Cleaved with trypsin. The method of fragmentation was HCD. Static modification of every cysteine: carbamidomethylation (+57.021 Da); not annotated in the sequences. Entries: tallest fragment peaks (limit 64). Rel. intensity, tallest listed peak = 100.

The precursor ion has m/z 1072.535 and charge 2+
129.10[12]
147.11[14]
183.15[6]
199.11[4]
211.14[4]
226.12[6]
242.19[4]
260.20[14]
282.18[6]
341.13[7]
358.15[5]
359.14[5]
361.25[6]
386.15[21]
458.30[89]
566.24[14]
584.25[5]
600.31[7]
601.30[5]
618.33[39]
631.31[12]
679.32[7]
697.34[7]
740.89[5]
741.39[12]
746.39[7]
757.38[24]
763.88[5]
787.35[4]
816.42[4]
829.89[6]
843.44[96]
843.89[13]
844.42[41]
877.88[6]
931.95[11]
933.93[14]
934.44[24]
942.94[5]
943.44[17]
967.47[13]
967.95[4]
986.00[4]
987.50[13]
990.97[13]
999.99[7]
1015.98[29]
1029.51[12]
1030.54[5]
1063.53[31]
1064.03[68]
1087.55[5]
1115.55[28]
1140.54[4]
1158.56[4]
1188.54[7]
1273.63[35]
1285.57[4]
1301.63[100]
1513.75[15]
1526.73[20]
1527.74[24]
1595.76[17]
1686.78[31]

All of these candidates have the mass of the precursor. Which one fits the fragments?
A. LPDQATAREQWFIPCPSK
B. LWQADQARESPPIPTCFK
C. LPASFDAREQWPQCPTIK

C fits best. Number of matched b and y ions: 4 for A, 2 for B and 24 for C.

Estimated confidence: almost certain
Peak labels: 129.10 is y1-H2O; 147.11 is y1; 183.15 is a2; 199.11 is int(PT); 211.14 is b2; 226.12 is int(PQ); 242.19 is y2-H2O; 260.20 is y2; 282.18 is b3; 341.13 is int(CPT-H2O); 359.14 is int(CPT); 361.25 is y3; 386.15 is int(PQC); 458.30 is y4; 584.25 is int(PQCPT); 600.31 is y5-H2O; 601.30 is y5-NH3; 618.33 is y5; 631.31 is b6; 697.34 is int(PQCPTI); 746.39 is y6; 757.38 is y12++; 763.88 is b13++; 843.44 is y7; 843.89 is b14++; 931.95 is y15++; 933.93 is b16-H2O++; 934.44 is b16-NH3++; 942.94 is b16++; 967.47 is y16++; 987.50 is b9; 990.97 is b17-NH3++; 1015.98 is y17++; 1029.51 is y8; 1063.53 is precursor-H2O++; 1064.03 is precursor-NH3++; 1087.55 is a10; 1115.55 is b10; 1140.54 is y9-NH3; 1273.63 is a11; 1301.63 is b11; 1513.75 is y12; 1526.73 is b13; 1527.74 is b13 iso1; 1686.78 is b14